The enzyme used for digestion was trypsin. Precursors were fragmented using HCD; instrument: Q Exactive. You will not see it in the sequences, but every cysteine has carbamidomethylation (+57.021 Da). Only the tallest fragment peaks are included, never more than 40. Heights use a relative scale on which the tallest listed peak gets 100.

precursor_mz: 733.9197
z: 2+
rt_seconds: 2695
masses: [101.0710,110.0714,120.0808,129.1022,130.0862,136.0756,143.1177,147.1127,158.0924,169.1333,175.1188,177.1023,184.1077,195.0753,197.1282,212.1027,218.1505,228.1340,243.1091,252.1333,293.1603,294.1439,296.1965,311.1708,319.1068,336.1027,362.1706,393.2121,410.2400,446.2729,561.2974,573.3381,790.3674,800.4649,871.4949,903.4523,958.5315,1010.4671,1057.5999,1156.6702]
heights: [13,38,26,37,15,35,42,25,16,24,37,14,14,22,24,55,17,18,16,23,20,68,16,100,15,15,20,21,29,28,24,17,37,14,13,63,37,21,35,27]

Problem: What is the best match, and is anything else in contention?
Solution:
#1 NPVVVSAVQNQLAK | confident, 99%

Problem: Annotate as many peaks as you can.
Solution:
  147.11 y1
  218.15 y2
  573.34 y5
  800.46 y7
  871.49 y8
  958.53 y9
  1057.60 y10
  1156.67 y11
  212.10 b2
  311.17 b3
  410.24 b4
  129.10 y1-H2O
  130.09 y1-NH3
  195.08 b2-NH3
  293.16 b3-H2O
  294.14 b3-NH3
  393.21 b4-NH3
  184.11 a2
  169.13 PV-CO internal
  197.13 PV internal
  228.13 VQ internal
  243.11 QN internal
  296.20 PVV internal
  101.07 immonium Q
Another precursor seems to contribute: MGM[Oxidation]NIINDDITGR/2 at m/z 733.34, with y1 175.12, b3 336.10, y4 446.27, y5 561.30, y7 790.37, y8 903.45